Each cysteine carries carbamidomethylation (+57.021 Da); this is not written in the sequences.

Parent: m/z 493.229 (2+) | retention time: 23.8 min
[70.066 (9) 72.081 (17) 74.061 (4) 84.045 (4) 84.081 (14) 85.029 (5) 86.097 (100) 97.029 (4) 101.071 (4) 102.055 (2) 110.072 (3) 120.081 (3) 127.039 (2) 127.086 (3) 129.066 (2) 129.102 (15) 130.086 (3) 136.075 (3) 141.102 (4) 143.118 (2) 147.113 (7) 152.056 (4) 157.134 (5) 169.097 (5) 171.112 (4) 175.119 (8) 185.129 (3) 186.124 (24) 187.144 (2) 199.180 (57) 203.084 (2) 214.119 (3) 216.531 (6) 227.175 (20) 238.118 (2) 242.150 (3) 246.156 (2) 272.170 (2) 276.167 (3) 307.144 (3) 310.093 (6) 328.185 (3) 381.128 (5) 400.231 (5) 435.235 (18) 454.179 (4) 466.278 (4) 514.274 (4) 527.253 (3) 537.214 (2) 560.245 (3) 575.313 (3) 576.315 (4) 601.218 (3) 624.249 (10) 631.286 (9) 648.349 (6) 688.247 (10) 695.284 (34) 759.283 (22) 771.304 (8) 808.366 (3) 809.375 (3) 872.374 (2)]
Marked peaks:
- 147.113: y1 +K
- 307.144: y2 +C
- 454.179: y3 +M[Oxidation]
- 601.218: y4 +M[Oxidation]
- 688.247: y5 +S
- 759.283: y6 +A
- 872.374: y7 +L
- 227.175: b2 +LL
- 129.102: y1-H2O
- 130.086: y1-NH3
- 537.214: y4-CH4SO
- 624.249: y5-CH4SO
- 695.284: y6-CH4SO
- 808.366: y7-CH4SO
- 514.274: b5-H2O
- 199.180: a2
- 157.134: int(LA-CO)
- 185.129: int(LA)
- 84.081: imm. K-NH3
- 86.097: imm. L/I
- 809.375: y7-CH4SO M+1
Best candidate: LLASM[Oxidation]M[Oxidation]CK (0.99)
PTMs: oxidation on M5 and oxidation on M6; Chemical formula: C39H72N10O13S3; Calculated mass: 984.4442 Da; Share of listed intensity explained: 60%; Bond coverage: 7 of 7; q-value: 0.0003; Organism: Homo sapiens; Precursor neutral mass: 984.443 Da

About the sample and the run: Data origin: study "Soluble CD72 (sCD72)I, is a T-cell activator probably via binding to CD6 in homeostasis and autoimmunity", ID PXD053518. The sample under study is from Homo sapiens. The study looks for the receptor of soluble CD72 on activated human CD4+ T cells. V5-tagged sCD72 was cross-linked to activated CD4+ T cells from healthy donors, pulled down with anti-V5 beads, and compared with a control pull-down by in-gel digestion and LC-MS/MS. Recorded for this sample: material: activated CD4+ T cells; clinical group: healthy; extract: anti-V5 immunoprecipitation, in-gel tryptic digest. Protease for the digest: trypsin. Measured on Q Exactive HF (HCD).